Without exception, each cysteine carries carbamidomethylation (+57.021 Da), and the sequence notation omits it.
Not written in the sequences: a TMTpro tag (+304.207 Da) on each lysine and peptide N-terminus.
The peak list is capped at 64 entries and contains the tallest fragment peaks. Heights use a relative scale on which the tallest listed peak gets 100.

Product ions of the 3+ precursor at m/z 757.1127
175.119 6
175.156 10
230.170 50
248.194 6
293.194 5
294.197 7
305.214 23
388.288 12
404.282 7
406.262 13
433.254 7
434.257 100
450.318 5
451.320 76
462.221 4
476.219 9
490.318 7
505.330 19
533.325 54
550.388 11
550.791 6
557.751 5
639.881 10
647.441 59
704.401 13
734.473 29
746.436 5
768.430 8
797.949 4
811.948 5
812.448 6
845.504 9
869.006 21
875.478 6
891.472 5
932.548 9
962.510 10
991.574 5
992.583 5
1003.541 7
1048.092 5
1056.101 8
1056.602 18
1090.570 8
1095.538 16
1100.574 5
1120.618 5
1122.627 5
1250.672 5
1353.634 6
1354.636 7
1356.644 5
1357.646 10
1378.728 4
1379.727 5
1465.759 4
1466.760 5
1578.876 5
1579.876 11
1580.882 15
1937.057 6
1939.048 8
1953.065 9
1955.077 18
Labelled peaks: 451.320 y1 +K, 550.388 y2 +V, 647.441 y3 +P, 734.473 y4 +S, 991.574 y6 +EQ, 1120.618 y7 +E, 869.006 y10^2+ +PSK, 434.257 b1 +E, 533.325 b2 +V, 639.881 b6^2+, 704.401 b7^2+ +E, 768.430 b8^2+ +Q, 811.948 b9^2+ +S, 845.504 y5-NH3, 406.262 a1, 505.330 a2, 746.436 internal PSKE, 875.478 internal PSKEE, 1003.541 internal PSKEEQ, 305.214 cleaved tag, 812.448 b9^2+ isotope, 992.583 y6 isotope
Candidates:
* EVPSKEEQSPVK | near certain
PTMs: only the fixed ones
Precursor mass error: +0.7 ppm
Backbone bonds with an ion: 9 of 11
Source protein: Microtubule-associated protein 1B (Map1b, P15205)
Protein positions: 606-617
Order not shown by the fragments: P3-K5

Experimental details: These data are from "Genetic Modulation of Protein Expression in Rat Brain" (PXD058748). The analysed material came from Rattus norvegicus. Sample details: material: whole brain. Enzymatic digestion was performed using trypsin. The instrument in this experiment was Orbitrap Fusion; ions were fragmented by HCD.